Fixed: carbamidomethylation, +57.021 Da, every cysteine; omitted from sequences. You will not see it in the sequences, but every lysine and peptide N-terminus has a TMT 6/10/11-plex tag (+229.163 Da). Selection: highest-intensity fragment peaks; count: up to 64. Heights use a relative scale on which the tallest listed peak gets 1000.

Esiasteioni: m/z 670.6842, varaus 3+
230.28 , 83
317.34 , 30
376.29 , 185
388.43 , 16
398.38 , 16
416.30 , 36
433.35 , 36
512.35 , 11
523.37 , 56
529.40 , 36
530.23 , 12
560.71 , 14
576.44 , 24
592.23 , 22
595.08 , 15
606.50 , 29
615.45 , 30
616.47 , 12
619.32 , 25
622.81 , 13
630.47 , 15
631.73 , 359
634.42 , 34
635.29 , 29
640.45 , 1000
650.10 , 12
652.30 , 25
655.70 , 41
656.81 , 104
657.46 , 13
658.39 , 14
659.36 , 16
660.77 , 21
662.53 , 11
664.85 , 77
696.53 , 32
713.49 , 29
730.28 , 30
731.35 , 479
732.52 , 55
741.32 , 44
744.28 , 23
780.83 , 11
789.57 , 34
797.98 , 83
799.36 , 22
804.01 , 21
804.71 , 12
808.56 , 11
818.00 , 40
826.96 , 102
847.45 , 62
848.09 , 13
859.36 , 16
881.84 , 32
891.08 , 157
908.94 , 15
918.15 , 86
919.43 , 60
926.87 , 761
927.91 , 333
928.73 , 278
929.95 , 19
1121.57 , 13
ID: SVLSDQLGCEFFK and a sodium ion in place of a proton (+21.982 Da), position not fixed by the fragments
Confidence: 90%
Precursor neutral mass: 2009.031 Da
Marked peaks: 640.45 (y8++), 731.35 (b5), 376.29 (y1), 797.98 (y11++), 847.45 (y12++), 523.37 (y2), 732.52 (b5 isotope), 741.32 (y10++), 818.00 (b12++), 416.30 (b2), 529.40 (b3), 317.34 (b1), 713.49 (b5-H2O), 576.44 (y7++), 744.28 (b11++), 530.23 (b3 isotope)

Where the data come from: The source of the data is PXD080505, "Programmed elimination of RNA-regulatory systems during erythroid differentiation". The study covers Homo sapiens and Mus musculus. Conditions of this sample: material: sorted blood reticulocytes; method: TMT multiplexed, SPS-MS3 with FAIMS; fraction: BPRP fraction 10. Proteins were subjected to digestion with trypsin. Fragment ions were generated by CID. The fragment scans are low resolution (about ±0.5 m/z).